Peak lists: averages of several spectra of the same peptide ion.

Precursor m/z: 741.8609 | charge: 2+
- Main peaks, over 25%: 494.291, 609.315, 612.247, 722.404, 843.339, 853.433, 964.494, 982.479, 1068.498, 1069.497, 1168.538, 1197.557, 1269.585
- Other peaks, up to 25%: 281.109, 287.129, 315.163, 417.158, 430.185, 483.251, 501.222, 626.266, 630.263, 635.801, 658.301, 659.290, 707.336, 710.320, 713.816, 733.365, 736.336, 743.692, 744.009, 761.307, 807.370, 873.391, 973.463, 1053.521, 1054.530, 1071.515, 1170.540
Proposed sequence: NVTDAEMIDLFSK [0.99]
Molecular formula: C64H103N15O23S; Theoretical neutral mass: 1481.7072 Da; Backbone bonds with an ion: 8 of 12
Matched peaks: 494.291 -> y4, 609.315 -> y5, 722.404 -> y6, 853.433 -> y7, 982.479 -> y8, 1053.521 -> y9, 1168.538 -> y10, 1269.585 -> y11, 315.163 -> b3, 430.185 -> b4, 501.222 -> b5, 630.263 -> b6, 761.307 -> b7, 612.247 -> b6-H2O, 417.158 -> internal TDAE, 1054.530 -> y9 M+1

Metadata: The sample analysed here came from Zea mays. Ion dissociation was performed by CID.